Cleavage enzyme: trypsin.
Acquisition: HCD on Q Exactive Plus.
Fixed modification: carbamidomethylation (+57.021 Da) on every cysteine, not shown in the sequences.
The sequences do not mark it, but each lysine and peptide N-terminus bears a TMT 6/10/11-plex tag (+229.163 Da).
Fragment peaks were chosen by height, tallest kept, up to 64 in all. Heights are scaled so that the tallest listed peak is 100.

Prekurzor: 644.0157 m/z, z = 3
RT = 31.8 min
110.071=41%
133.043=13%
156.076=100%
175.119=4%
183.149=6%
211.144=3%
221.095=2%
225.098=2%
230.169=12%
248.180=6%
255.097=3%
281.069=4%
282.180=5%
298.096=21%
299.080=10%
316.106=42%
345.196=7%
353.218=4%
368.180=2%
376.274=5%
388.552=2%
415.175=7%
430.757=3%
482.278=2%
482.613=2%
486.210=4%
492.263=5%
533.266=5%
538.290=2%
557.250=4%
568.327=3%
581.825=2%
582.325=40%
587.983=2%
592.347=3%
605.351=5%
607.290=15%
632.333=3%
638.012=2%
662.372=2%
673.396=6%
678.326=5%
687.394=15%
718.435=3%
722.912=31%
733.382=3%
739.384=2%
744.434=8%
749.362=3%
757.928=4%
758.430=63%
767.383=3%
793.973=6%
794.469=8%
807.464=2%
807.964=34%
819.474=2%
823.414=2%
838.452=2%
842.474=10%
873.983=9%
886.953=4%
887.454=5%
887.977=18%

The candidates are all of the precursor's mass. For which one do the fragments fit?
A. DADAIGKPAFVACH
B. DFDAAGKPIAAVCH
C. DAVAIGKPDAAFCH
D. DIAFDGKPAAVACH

DFDAAGKPIAAVCH (B). Count the b and y ions that match: 7 for A, 18 for B, 5 for C and 9 for D.

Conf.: high
Assigned peaks:
110.071 H immonium
133.043 C(cam) immonium
156.076 y1
183.149 int(PI-CO)
211.144 int(PI)
230.169 cleaved tag
282.180 int(PIA)
298.096 y2-H2O
316.106 y2
345.196 b1
353.218 int(PIAA)
415.175 y3
486.210 y4
492.263 b2
557.250 y5
582.325 b7++
607.290 b3
638.012 precursor-H2O+++
662.372 y11++
678.326 b4
687.394 b9++
722.912 b10++
749.362 b5
758.430 b11++
767.383 y7
807.964 b12++
887.977 b13++